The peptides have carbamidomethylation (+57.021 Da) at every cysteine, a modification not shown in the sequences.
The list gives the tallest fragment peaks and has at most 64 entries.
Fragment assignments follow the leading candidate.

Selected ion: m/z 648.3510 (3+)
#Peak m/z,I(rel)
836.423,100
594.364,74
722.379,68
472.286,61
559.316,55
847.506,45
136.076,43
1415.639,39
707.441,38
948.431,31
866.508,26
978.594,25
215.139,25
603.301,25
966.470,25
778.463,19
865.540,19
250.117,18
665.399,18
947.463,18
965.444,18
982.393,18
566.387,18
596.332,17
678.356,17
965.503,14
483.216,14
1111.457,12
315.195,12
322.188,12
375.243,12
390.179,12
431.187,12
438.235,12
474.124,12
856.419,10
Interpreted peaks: y4 at 472.286 | y5 at 559.316 | y6 at 722.379 | y7 at 836.423 | b6 at 594.364 | b7 at 707.441 | b10 at 978.594 | y8-H2O at 947.463 | y8-NH3 at 948.431 | b9-H2O at 847.506 | immonium Y at 136.076
Best hit: LPNGLVIASLENYSPISR
Confidence in the match: probable, 90%
PTMs: none
Elemental formula: C87H143N23O27
Precursor mass error: -10.9 ppm
Neutral mass: 1942.031 Da

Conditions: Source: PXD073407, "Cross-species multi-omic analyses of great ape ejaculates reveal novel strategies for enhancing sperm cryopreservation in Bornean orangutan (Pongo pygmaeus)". Organisms in this study: Pan troglodytes and Pongo pygmaeus. Experimental condition: material: sperm cells. The proteins were cleaved with trypsin. The mass spectrometer used for acquisition was Orbitrap Fusion.